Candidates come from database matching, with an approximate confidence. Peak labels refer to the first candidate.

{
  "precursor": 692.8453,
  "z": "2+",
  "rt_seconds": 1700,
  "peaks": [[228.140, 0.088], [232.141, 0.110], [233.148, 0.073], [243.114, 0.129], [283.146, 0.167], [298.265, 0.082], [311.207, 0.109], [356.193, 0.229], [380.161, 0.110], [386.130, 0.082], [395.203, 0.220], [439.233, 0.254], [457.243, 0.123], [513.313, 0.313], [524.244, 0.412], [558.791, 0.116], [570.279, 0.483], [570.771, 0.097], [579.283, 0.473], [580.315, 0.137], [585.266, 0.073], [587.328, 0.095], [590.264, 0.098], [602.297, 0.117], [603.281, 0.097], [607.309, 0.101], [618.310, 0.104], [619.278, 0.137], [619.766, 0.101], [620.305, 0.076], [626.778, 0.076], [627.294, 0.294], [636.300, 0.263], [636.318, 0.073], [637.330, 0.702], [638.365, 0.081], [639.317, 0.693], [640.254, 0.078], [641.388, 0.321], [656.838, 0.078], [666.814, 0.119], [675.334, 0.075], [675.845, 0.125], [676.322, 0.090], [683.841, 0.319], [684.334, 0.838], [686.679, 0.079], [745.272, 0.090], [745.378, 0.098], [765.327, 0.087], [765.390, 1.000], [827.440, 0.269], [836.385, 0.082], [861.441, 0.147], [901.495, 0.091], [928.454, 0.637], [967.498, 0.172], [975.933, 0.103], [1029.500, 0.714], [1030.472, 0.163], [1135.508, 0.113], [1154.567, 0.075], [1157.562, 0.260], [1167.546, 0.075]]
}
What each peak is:
232.141 y2 +GR
395.203 y3 +Y
524.244 y4 +Q[+0.9840]
637.330 y5 +L
765.390 y6 +Q
928.454 y7 +Y
1029.500 y8 +T
1157.562 y9 +Q
579.283 y9++
636.300 y10++ +N
356.193 b3 +INQ
457.243 b4 +T
620.305 b5 +Y
861.441 b7 +QL
570.279 y9-H2O++
570.771 y9-NH3++
627.294 y10-H2O++
439.233 b4-H2O
602.297 b5-H2O
603.281 b5-NH3
683.841 prec-H2O++
684.334 prec-NH3++
Putative IDs:
1. INQTYQLQ[+0.9840]YGR: 99%
Chemical formula: C61H93N17O20
Calculated monoisotopic mass: 1383.6783 Da
Intensity explained: 59%
Bonds covered: 9 of 10
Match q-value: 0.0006
Measured neutral mass: 1383.676 Da

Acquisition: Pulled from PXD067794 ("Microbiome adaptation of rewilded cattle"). The analysed material came from Bos taurus. Microbial cells washed off faeces with tert-butanol/Tween buffer, bead-beaten in SDS lysis buffer, cleaned by SDS-PAGE, in-gel trypsin digestion; nano-LC-MS/MS on a timsTOF Pro. Sample conditions: material: feces; setting: rewilded free-ranging herd, forest and coastal foraging; extract: microbial cell protein, in-gel tryptic digest. Proteins were cut into peptides with trypsin. Analysis was carried out on timsTOF Pro.